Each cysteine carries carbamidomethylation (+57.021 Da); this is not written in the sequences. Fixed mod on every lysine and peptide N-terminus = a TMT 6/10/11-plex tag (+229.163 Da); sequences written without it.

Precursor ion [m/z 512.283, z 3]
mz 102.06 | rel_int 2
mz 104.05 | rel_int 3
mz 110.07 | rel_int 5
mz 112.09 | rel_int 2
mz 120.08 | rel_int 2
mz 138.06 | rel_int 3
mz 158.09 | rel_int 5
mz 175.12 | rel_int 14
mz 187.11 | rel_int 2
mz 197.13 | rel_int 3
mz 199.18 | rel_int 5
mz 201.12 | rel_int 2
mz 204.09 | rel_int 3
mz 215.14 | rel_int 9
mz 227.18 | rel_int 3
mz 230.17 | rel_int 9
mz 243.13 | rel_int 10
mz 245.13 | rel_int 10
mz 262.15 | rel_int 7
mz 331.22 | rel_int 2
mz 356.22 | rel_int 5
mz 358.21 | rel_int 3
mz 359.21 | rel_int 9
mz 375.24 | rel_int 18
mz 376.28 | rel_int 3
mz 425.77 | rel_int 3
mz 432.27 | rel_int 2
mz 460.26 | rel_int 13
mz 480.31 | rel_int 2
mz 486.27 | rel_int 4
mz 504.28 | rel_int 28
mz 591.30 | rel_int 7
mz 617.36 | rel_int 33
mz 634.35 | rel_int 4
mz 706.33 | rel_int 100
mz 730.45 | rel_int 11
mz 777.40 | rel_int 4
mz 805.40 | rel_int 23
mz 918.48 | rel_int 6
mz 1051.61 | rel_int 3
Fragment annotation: 175.12 -> y1 +R, 262.15 -> y2 +S, 375.24 -> y3 +I, 504.28 -> y4 +E, 617.36 -> y5 +L, 730.45 -> y6 +L, 359.21 -> b1 +E, 460.26 -> b2 +T, 591.30 -> b3 +M, 706.33 -> b4 +D, 805.40 -> b5 +V, 918.48 -> b6 +L, 158.09 -> y1-NH3, 245.13 -> y2-NH3, 358.21 -> y3-NH3, 486.27 -> y4-H2O, 331.22 -> a1, 432.27 -> a2, 777.40 -> a5, 199.18 -> internal LL-CO, 201.12 -> internal IS, 215.14 -> internal LE-CO, 227.18 -> internal LL, 243.13 -> internal LE, 356.22 -> internal LLE, 102.06 -> Imm-E, 104.05 -> Imm-M, 112.09 -> Imm-R-NH3, 230.17 -> intact tag
Top candidate: ETMDVLLEISR
P(correct): 0.99
PTMs: only the fixed ones
Elemental formula: C63[13C]4H116N15[15N]O22S
Calculated monoisotopic mass: 1533.8275 Da
Share of listed intensity explained: 91%
Bond coverage: 10 of 10
From protein: Mitotic-spindle organizing protein 1 (MZT1, Q08AG7)
Residues: 23-33
Neutral mass: 1533.827 Da
Order not shown by the fragments: none

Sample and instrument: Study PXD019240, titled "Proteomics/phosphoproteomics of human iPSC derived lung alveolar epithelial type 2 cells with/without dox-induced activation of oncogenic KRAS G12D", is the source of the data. The origin of the sample is Homo sapiens. Experimental condition: strain: iPSC line with NKX2-1 GFP and SFTPC tdTomato reporters; material: iPSC-derived alveolar epithelial type 2 cells; genotype: doxycycline-inducible KRAS G12D in AAVS1; extract: whole proteome; tmt mix: doxycycline vs vehicle. Proteolysis was carried out with trypsin. Data acquired on Q Exactive HF-X. Where isotope peaks gave a fragment's charge, it was converted to its singly charged m/z.